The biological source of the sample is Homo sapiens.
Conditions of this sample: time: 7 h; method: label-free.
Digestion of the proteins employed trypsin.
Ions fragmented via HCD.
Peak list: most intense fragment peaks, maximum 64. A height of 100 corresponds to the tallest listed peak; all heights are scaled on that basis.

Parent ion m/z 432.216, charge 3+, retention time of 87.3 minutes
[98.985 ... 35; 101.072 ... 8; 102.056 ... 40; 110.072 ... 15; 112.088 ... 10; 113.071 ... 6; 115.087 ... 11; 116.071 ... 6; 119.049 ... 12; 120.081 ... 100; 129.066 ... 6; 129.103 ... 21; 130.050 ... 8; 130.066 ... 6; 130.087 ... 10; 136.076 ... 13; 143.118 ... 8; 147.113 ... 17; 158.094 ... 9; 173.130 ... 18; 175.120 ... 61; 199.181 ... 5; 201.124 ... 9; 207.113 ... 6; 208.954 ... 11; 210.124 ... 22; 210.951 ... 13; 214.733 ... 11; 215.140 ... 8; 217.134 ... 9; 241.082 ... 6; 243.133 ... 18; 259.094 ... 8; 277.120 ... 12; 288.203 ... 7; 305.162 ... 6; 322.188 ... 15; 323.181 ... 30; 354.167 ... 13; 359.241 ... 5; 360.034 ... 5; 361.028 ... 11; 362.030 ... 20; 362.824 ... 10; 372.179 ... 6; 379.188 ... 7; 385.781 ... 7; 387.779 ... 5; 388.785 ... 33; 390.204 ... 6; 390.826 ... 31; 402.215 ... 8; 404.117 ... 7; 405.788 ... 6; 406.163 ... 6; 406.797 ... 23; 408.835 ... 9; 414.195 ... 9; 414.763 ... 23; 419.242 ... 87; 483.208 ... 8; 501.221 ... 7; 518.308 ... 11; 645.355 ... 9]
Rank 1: EELEFEVPFR
Confidence: confident, 99%
Mods: none | Formula: C60H87N13O19 | Monoisotopic mass: 1293.6241 Da | Explained intensity: 47% | Backbone bonds with an ion: 7 of 9 | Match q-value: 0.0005 | Species: Homo sapiens | Measured neutral mass: 1293.626 Da
Ions assigned: Imm-F = 120.081 | y(3) = 419.242 | y(1) = 175.120 | a(1) = 102.056 | y(3)^2 = 210.124 | internal-EL = 243.133 | y(2) = 322.188 | b(3)-H2O = 354.167 | internal-EF = 277.120 | y(4) = 518.308 | Imm-R-NH3 = 112.088 | y(1)-NH3 = 158.094 | internal-EL-CO = 215.140 | y(3)-NH3 = 402.215 | b(4)-H2O = 483.208 | b(2) = 259.094 | b(4) = 501.221 | b(2)-H2O = 241.082 | b(3) = 372.179 | internal-EFE = 406.163 | internal-LEF = 390.204 | y(2)-NH3 = 305.162